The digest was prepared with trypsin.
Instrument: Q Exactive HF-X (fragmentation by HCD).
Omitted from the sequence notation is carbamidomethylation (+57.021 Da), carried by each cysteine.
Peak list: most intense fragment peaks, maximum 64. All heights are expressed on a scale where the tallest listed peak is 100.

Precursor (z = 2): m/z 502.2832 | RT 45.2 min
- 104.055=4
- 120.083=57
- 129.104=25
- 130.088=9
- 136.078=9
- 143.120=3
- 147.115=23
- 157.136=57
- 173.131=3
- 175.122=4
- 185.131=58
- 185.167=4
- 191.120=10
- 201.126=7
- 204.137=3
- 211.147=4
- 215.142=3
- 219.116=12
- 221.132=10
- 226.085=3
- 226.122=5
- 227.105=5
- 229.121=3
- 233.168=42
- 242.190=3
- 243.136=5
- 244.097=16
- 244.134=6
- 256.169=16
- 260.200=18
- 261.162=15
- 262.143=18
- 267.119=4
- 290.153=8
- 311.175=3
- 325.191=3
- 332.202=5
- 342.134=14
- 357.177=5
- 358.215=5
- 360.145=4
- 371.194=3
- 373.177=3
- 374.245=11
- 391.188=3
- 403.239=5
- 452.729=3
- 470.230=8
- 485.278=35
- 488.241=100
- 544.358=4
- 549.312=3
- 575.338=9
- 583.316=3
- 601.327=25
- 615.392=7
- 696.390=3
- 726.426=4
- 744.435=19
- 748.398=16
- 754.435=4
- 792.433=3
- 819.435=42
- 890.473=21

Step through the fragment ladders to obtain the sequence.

The 2+ precursor at m/z 502.2832 corresponds to a neutral mass of 1002.552 Da.

y series, read from the C-terminus, beginning at water plus a proton (19.018):
y1 147.115: +128.097 = K
y2 262.143: +115.028 = D
y3 391.188: +129.045 = E
y4 488.241: +97.053 = P
y5 601.327: +113.086 = L/I
y6 748.398: +147.071 = F
y7 819.435: +71.037 = A
y8 890.473: +71.038 = A
Gap from the last y ion to MH+: 113.09 = L/I

Take a proton (1.007) as the start and read the b series from the N-terminus:
b2 185.131: +184.124 = a gap (could be A + L/I, in either order)
b3 256.169: +71.038 = A
b4 403.239: +147.070 = F

LAAFLPEDK is the matched peptide, and its calculated mass is 1002.539 Da. Caveat: nothing in these steps tells L from I.

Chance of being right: 99%
Marked peaks:
mz,ion
120.083,Imm-F
129.104,y_1-H2O
130.088,y_1-NH3
147.115,y_1
157.136,a_2
185.131,b_2
191.120,internal AF-CO
211.147,internal LP
219.116,internal AF
227.105,internal PE
233.168,internal FL-CO
244.134,y_2-H2O
256.169,b_3
261.162,internal FL
262.143,y_2
290.153,internal AAF
332.202,internal AFL
342.134,internal PED
358.215,internal FLP
373.177,y_3-H2O
391.188,y_3
403.239,b_4
470.230,y_4-H2O
488.241,y_4
583.316,y_5-H2O
601.327,y_5
748.398,y_6
819.435,y_7
890.473,y_8